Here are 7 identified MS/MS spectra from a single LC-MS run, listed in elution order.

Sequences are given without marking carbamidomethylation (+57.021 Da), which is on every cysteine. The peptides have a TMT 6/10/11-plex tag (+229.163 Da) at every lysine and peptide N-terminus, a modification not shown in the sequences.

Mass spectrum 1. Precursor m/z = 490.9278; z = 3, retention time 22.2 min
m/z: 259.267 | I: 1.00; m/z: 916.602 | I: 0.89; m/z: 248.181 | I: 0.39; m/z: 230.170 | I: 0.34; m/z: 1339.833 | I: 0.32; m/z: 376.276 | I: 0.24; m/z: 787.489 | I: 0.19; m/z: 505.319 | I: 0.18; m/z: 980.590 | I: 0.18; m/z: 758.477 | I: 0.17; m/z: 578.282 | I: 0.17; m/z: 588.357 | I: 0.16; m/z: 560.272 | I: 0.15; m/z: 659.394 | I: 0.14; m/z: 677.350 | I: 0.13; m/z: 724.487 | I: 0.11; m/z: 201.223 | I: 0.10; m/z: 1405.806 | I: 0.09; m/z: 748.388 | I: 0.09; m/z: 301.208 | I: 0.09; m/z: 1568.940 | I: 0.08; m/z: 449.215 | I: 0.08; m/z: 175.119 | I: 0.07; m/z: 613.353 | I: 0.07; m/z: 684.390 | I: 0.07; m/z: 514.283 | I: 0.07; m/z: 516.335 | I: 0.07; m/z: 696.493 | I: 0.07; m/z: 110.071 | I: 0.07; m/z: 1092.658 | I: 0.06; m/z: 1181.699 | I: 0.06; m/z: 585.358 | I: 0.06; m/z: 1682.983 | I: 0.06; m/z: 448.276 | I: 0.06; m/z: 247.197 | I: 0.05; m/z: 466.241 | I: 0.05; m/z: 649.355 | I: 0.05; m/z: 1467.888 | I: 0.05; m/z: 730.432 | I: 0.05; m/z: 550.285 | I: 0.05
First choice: GM[+15.9949]GSVAAM[+15.9949]EK 99%
Formula: C55[13C]8H109N13[15N]2O20S2
Mass error: -0.6 ppm
Source protein: Inosine-5'-monophosphate dehydrogenase (guaB, P21879)
Position in protein: 390-399
Organism: Bacillus subtilis
Peak annotations:
376.276: y1
505.319: y2
578.282: b4
677.350: b5
748.388: b6
588.357: y3-CH4SO
659.394: y4-CH4SO
730.432: y5-CH4SO
514.283: b4-CH4SO
560.272: b4-H2O
613.353: b5-CH4SO
684.390: b6-CH4SO
550.285: a4
649.355: a5
230.170: intact tag

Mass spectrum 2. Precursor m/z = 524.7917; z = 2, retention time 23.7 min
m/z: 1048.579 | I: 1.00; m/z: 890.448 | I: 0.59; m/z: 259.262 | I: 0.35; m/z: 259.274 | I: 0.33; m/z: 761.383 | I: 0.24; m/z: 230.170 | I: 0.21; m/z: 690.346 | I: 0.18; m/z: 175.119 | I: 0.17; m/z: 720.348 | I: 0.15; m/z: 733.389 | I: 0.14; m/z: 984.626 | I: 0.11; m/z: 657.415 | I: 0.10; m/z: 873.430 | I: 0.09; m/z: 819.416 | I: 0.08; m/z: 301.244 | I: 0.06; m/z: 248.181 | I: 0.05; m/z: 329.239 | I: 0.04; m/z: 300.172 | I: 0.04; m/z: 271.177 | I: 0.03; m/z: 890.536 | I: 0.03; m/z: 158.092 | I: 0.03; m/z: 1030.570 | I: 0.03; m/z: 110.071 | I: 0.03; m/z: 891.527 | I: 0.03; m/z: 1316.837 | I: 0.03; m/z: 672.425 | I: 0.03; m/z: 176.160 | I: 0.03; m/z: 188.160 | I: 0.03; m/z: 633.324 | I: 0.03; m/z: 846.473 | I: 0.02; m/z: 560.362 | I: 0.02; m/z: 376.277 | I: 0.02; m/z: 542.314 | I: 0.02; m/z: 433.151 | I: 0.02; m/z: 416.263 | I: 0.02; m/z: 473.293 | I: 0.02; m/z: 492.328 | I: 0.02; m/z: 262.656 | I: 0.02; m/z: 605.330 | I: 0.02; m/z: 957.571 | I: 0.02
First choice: VGSCGAIR 99%
Formula: C40[13C]4H78N13[15N]O13S
Mass error: -0.9 ppm
Source protein: Purine nucleoside phosphorylase DeoD-type (deoD, O34925)
Position in protein: 88-95
Organism: Bacillus subtilis
Peak annotations:
175.119: y1
416.263: y4
720.348: y7
329.239: b1
473.293: b3
633.324: b4
690.346: b5
761.383: b6
158.092: y1-NH3
271.177: y2-NH3
301.244: a1
605.330: a4
733.389: a6
1048.579: parent
230.170: intact tag

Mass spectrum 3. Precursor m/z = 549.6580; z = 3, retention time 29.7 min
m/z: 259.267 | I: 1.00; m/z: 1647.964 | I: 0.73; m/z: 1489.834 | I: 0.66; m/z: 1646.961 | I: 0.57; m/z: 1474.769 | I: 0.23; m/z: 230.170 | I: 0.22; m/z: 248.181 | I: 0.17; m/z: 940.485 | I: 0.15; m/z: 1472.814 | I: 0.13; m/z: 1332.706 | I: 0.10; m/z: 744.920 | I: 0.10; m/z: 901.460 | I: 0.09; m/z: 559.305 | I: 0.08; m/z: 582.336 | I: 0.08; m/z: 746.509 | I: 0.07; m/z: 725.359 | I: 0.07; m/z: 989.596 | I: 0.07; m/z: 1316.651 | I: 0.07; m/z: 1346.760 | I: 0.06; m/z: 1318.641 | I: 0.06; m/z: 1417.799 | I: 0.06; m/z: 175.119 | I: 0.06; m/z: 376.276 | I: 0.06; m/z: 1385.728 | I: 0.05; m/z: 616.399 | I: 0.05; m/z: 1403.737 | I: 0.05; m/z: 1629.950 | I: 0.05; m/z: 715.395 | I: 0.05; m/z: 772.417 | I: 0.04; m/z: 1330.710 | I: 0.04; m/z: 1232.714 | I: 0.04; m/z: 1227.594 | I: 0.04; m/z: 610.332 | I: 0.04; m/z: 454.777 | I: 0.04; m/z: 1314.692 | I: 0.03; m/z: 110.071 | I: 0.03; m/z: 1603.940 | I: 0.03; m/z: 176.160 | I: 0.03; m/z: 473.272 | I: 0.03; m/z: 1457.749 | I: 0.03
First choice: ANGSVGGEITKR 90%
Formula: C64[13C]8H125N19[15N]2O22
Mass error: +0.3 ppm
Peak annotations:
175.119: y1
746.509: y4
989.596: y7
1232.714: y10
1346.760: y11
559.305: b4
715.395: b6
772.417: b7
901.460: b8
616.399: y3-NH3
1646.961: parent
230.170: intact tag
1647.964: parent M+1

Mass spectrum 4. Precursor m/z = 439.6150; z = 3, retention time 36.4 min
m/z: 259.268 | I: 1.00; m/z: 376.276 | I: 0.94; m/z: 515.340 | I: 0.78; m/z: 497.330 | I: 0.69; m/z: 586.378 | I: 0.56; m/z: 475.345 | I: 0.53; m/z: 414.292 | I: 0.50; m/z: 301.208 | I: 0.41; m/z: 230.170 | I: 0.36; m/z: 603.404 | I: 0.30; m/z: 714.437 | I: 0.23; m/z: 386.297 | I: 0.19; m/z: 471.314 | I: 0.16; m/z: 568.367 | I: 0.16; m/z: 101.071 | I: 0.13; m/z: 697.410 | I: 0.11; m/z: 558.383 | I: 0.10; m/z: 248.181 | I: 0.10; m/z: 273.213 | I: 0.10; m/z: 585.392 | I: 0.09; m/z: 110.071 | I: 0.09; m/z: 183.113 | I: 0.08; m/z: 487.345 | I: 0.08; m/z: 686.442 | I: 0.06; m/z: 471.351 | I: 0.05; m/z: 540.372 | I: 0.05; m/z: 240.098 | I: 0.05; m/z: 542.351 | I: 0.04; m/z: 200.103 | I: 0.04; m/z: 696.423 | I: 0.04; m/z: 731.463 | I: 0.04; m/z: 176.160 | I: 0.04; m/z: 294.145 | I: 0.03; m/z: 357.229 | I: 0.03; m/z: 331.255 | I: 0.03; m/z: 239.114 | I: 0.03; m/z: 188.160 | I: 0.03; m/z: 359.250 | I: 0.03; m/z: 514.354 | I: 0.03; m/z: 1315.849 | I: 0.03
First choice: AITAQQVK 99%
Formula: C53[13C]8H107N13[15N]2O16
Mass error: +0.2 ppm
Source protein: Elongation factor Ts (tsf, P80700)
Position in protein: 2-9
Organism: Bacillus subtilis
Peak annotations:
376.276: y1
475.345: y2
603.404: y3
731.463: y4
301.208: b1
414.292: b2
515.340: b3
586.378: b4
714.437: b5
359.250: y1-NH3
585.392: y3-H2O
497.330: b3-H2O
568.367: b4-H2O
696.423: b5-H2O
697.410: b5-NH3
273.213: a1
386.297: a2
487.345: a3
558.383: a4
686.442: a5
200.103: AQ internal
101.071: immonium Q
230.170: intact tag

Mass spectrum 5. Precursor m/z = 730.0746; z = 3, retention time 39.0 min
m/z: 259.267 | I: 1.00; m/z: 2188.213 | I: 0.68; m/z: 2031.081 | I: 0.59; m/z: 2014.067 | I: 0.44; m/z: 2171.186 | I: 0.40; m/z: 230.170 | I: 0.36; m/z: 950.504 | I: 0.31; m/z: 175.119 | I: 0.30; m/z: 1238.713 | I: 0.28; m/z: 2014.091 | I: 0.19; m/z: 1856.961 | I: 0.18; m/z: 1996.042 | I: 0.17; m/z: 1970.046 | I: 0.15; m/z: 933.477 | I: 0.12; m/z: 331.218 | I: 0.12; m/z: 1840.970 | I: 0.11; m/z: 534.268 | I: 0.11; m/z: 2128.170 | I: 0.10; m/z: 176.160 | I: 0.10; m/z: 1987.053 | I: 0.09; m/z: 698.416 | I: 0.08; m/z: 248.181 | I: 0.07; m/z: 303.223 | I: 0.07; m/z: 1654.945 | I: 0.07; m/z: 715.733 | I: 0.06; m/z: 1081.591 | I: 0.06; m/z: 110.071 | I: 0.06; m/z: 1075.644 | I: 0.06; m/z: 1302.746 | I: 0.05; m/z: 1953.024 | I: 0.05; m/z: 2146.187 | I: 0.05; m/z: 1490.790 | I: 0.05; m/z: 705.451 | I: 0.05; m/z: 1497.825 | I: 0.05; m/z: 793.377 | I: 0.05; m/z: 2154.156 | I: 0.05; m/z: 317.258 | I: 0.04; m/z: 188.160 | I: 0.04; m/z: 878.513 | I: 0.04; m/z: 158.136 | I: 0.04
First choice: TPNRHDYALKPFDR 90%
Formula: C93[13C]8H156N26[15N]2O26
Mass error: +3.0 ppm
Source protein: Phosphopentomutase (drm, P46353)
Position in protein: 211-224
Organism: Bacillus subtilis
Peak annotations:
175.119: y1
534.268: y4
1075.644: y7
1238.713: y8
1490.790: y10
331.218: b1
698.416: b4
950.504: b6
1654.945: b10
2014.091: b13
1840.970: y13-NH3
933.477: b6-NH3
303.223: a1
2188.213: parent
705.451: YALK internal
110.071: immonium H
230.170: intact tag

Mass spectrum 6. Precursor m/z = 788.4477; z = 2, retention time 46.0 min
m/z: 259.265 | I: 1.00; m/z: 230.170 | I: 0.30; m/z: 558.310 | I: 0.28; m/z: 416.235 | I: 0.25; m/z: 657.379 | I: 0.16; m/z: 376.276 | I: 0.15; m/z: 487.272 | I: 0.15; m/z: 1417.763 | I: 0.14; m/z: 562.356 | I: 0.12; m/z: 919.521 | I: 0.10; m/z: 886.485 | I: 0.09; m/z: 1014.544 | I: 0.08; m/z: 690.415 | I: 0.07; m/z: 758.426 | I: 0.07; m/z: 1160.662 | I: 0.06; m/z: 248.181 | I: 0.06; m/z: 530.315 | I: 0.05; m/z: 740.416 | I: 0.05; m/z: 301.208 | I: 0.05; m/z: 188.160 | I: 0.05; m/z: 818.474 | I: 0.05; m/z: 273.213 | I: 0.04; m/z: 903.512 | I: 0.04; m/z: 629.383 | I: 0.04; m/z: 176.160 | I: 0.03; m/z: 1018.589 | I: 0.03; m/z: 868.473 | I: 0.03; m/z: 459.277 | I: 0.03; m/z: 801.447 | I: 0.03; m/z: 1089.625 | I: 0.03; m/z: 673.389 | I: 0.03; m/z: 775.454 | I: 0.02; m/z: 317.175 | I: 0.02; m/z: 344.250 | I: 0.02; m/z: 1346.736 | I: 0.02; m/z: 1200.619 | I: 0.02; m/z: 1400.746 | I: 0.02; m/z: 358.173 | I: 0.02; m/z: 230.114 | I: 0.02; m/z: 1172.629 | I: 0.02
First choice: ADAAVTQQWK 99%
Formula: C65[13C]8H116N16[15N]2O20
Mass error: -0.9 ppm
Source protein: Ribosome biogenesis GTPase A (rbgA, O31743)
Position in protein: 63-72
Organism: Bacillus subtilis
Peak annotations:
376.276: y1
562.356: y2
690.415: y3
818.474: y4
919.521: y5
1018.589: y6
1089.625: y7
1160.662: y8
301.208: b1
416.235: b2
487.272: b3
558.310: b4
657.379: b5
758.426: b6
886.485: b7
1014.544: b8
1200.619: b9
673.389: y3-NH3
801.447: y4-NH3
740.416: b6-H2O
868.473: b7-H2O
273.213: a1
459.277: a3
530.315: a4
629.383: a5
1172.629: a9
230.114: TQ internal
358.173: TQQ internal
230.170: intact tag

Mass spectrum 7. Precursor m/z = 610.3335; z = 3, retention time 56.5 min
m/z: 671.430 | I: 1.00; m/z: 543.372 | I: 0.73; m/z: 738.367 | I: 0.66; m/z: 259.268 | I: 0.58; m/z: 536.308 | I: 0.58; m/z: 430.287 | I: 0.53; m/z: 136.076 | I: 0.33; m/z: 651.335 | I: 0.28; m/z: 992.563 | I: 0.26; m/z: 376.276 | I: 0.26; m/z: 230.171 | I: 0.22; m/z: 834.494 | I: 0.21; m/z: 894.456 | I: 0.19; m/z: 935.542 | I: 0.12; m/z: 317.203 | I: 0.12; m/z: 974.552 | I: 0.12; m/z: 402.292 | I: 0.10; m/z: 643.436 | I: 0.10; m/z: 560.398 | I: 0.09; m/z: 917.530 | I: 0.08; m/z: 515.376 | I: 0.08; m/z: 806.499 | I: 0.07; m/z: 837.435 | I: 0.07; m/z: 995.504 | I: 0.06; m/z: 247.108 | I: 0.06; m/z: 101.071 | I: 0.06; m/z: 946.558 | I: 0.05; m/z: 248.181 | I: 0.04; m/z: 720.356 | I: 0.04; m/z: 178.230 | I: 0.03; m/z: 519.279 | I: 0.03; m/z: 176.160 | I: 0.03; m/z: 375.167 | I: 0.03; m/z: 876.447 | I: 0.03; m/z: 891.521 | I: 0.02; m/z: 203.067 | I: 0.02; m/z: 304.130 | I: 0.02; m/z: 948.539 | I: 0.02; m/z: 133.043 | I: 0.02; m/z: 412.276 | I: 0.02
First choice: SIIQYTGVSDCK 99%
Formula: C74[13C]8H135N17[15N]2O25S
Mass error: -1.1 ppm
Source protein: Aspartyl/glutamyl-tRNA(Asn/Gln) amidotransferase subunit B (gatB, O30509)
Position in protein: 173-184
Organism: Bacillus subtilis
Peak annotations:
376.276: y1
536.308: y2
651.335: y3
738.367: y4
837.435: y5
894.456: y6
995.504: y7
317.203: b1
430.287: b2
543.372: b3
671.430: b4
834.494: b5
935.542: b6
992.563: b7
519.279: y2-NH3
720.356: y4-H2O
876.447: y6-H2O
412.276: b2-H2O
917.530: b6-H2O
974.552: b7-H2O
402.292: a2
515.376: a3
643.436: a4
806.499: a5
203.067: SD internal
101.071: immonium Q
133.043: immonium C(cam)
136.076: immonium Y
230.171: intact tag

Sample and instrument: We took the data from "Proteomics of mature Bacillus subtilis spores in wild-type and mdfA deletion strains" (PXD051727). The sample derives from Bacillus subtilis PY79. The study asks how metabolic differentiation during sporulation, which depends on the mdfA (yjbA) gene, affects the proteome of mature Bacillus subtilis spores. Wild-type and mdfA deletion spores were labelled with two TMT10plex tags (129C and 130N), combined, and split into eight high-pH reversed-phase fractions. Experimental condition: strain: PY79; material: mature spores; extract: high pH reversed-phase peptide fraction; fraction: 5. Enzyme: trypsin. The measurements were made on Orbitrap Fusion.